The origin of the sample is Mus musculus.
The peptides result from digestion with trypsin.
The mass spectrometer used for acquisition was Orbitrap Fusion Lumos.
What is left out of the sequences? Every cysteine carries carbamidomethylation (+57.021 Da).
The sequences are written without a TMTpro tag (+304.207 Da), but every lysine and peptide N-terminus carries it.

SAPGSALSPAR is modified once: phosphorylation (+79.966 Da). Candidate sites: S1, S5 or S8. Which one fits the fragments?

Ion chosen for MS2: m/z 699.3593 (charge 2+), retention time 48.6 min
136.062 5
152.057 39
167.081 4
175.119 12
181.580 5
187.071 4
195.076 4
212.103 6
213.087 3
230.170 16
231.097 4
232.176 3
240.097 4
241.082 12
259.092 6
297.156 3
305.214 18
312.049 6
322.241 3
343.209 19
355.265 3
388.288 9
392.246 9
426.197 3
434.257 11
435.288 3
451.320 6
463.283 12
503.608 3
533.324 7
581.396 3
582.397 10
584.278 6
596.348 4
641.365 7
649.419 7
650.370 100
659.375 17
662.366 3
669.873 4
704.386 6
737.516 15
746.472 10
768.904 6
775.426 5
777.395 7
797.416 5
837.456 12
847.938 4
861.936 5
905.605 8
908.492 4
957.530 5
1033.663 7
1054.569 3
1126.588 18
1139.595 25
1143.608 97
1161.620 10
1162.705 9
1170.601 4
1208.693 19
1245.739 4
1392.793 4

S8 fits b5 at 704.386 and b6 at 775.426; the alternative, S5, fails to. S8 accounts for b1 at 392.246, b2 at 463.283 and b5 at 704.386, which S1 cannot do. The modification is on S8: SAPGSALS(+79.97)PAR.

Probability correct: 99%
Fragment matches:
ion	m/z
y1	175.119
tag ion	305.214
y3	343.209
b1	392.246
a2	435.288
b2	463.283
y6-H3PO4	596.348
precursor-H3PO4++	650.370
b5	704.386
b6	775.426
y9-H3PO4	837.456
y10-H3PO4	908.492
b8-H3PO4	957.530